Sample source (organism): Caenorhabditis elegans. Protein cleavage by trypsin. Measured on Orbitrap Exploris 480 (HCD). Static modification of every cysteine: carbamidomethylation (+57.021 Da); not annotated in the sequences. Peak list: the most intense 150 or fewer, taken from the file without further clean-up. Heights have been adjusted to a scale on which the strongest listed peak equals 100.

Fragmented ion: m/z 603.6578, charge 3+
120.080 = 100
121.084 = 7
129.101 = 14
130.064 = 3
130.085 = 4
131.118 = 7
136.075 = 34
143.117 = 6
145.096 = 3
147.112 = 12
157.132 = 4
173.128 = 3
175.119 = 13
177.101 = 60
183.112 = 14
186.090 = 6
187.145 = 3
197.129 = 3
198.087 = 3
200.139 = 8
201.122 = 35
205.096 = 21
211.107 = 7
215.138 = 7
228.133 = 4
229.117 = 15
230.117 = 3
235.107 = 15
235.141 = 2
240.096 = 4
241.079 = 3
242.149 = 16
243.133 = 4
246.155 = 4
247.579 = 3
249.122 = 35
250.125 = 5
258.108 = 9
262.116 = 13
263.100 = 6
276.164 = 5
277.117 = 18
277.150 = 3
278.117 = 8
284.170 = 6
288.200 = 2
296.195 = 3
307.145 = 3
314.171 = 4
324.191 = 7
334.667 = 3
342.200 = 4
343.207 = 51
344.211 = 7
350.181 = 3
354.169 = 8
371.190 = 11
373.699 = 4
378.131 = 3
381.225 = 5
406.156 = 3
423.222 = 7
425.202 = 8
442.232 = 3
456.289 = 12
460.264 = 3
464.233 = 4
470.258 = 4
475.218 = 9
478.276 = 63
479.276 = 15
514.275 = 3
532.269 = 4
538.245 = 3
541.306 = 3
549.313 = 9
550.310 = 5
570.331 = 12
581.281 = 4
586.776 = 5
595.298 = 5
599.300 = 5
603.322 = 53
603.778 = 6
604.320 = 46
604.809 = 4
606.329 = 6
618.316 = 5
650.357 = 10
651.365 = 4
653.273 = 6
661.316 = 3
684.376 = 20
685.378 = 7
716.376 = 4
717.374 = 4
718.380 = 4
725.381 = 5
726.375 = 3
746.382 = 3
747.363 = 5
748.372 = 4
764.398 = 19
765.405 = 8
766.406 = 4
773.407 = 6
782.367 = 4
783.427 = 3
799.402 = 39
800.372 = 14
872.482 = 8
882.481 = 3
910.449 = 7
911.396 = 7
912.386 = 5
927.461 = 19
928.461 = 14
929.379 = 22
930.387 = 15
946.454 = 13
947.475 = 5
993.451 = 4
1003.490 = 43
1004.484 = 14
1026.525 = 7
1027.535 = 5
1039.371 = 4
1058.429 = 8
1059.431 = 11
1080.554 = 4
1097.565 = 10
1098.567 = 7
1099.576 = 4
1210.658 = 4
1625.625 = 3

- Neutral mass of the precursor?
  Neutral mass = 3 × (m/z − 1.00728) = 1807.952 Da.

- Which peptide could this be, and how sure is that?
  1) EVLQEIAVYNTAPPHK [very high, 99%]

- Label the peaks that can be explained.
  y4+	478.276
a2+	201.122
immonium Y	136.075
y7+	764.398
y8+	927.461
b2+	229.117
y4+ iso1	479.276
y1-H2O+	129.101
y8+ iso1	928.461
y1+	147.112
internal LQE	371.190
y6+	650.357
y10+	1097.565
y5+	549.313
y7+ iso1	765.405
b2-H2O+	211.107
y10+ iso1	1098.567
y9+	1026.525
b3-H2O+	324.191
y2+	284.170
y9+ iso1	1027.535
y3+	381.225
y13-H2O++	725.381
b5+	599.300
y11+	1210.658
b4+	470.258
y10+ iso2	1099.576
y7-H2O++	373.699
y8++	464.233
internal EIA	314.171
y6+ iso1	651.365
y1-NH3+	130.085
y7+ iso2	766.406
b3+	342.200
y7-H2O+	746.382
b8+	882.481
y4-H2O+	460.264
b7+	783.427

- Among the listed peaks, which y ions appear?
  y1, y2, y3, y4, y5, y6, y7, y8, y9, y10 and y11.

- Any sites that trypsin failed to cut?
  There are none.

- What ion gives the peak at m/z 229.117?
  mz=229.117; ion=b2+; description=the first 2 residues (EV), charge 1+

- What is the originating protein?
  General transcription factor IIF subunit 2 (gtf-2f2, Q8MYM8), residues 229 to 244.